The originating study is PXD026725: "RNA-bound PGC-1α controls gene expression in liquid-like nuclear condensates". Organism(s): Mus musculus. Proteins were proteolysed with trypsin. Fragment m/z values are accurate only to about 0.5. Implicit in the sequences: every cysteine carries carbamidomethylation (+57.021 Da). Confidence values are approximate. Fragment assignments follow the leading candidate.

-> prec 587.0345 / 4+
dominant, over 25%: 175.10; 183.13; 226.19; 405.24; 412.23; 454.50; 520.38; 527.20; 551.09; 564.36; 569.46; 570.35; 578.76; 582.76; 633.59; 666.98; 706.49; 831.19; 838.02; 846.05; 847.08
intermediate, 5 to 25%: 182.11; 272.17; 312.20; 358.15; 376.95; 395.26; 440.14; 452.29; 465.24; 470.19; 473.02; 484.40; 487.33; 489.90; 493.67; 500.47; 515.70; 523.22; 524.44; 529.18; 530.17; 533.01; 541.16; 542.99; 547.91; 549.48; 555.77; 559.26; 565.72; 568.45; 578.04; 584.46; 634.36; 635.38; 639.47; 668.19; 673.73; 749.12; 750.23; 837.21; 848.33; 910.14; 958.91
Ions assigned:
846.05 → y14++
175.10 → y1
405.24 → y3
564.36 → y14+++
520.38 → y4
412.23 → b4-H2O
582.76 → parent-H2O++++
527.20 → b5
749.12 → y6
376.95 → b7++
910.14 → y15++
Best match: QVTTPKPDKEKNTEDNDTER [0.99]
Mods: none
Chemical formula: C95H157N29O40
Cleavages seen: 7 of 19
Protein: Biorientation of chromosomes in cell division protein 1-like 1 (Bod1l, E9Q6J5)
Protein positions: 929-948
Measured neutral mass: 2344.109 Da